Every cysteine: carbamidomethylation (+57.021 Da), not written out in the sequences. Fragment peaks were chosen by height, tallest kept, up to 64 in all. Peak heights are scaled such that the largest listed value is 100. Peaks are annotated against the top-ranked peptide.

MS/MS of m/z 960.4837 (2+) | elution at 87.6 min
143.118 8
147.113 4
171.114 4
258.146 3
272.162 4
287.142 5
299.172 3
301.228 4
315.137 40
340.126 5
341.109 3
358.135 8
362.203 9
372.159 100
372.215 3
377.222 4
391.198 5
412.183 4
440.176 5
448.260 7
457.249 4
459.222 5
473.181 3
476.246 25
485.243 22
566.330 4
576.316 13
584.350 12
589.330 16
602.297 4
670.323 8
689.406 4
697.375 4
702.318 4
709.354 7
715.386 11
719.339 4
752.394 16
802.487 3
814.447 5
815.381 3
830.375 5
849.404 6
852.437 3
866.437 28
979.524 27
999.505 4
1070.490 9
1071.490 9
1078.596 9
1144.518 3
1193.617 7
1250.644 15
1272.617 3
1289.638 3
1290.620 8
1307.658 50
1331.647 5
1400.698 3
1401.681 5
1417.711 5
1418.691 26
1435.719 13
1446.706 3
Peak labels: no assignments
Best match: no reliable match

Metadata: Species sampled: Segatella baroniae B14. Recorded for this sample: strain: B14; material: cells; medium: M2-B. Proteins were cut into peptides with trypsin. Spectra were recorded on Q Exactive HF using HCD fragmentation.